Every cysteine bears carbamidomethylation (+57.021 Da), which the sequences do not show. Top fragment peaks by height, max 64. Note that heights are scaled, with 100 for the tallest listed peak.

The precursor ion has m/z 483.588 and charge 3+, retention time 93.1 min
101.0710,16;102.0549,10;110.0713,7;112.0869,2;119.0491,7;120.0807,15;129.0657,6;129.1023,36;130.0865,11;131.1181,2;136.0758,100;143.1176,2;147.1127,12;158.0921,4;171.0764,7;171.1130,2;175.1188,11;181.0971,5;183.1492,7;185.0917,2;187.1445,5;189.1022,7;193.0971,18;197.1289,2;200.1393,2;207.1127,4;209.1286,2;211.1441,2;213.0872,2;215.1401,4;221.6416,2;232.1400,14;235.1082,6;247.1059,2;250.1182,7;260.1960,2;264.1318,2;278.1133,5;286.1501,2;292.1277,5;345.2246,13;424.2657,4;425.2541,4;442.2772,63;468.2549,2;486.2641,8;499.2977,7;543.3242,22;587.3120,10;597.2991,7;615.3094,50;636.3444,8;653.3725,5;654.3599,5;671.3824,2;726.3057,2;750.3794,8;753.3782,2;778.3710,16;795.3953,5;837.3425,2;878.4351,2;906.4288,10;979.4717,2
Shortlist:
1. ERLSEYQTPLGR, probability 99%
Theoretical neutral mass: 1447.7419 Da; Bond coverage: 9 of 11; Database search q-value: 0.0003; Protein match: Valine--tRNA ligase (valS, A0AB74KJ98); Residues: 605-616; Taxon: Helicobacter pylori; Observed mass: 1447.742 Da; Stretches of unproven order: E1-R2, L3-S4
Ion assignments: 136.0758 [Y immonium] | 442.2772 [y4] | 615.3094 [b5] | 543.3242 [y5] | 778.3710 [b6] | 101.0710 [Q immonium] | 232.1400 [y2] | 345.2246 [y3] | 175.1188 [y1] | 102.0549 [a1] | 906.4288 [b7] | 587.3120 [a5] | 486.2641 [b4] | 750.3794 [a6] | 597.2991 [b5-H2O] | 183.1492 [internal PL-CO] | 653.3725 [y6-H2O] | 654.3599 [y6-NH3] | 292.1277 [internal YQ] | 424.2657 [y4-H2O] | 425.2541 [y4-NH3] | 158.0921 [y1-NH3] | 468.2549 [b4-H2O] | 671.3824 [y6] | 211.1441 [internal PL] | 286.1501 [b2] | 221.6416 [y4^2] | 171.1130 [internal LG] | 143.1176 [internal LG-CO] | 112.0869 [R-NH3 immonium] | 878.4351 [a7] | 264.1318 [internal YQ-CO]

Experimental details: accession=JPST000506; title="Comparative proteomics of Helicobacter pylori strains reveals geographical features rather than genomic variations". Experimental condition: organism: Helicobacter pylori. Proteins were subjected to digestion with trypsin.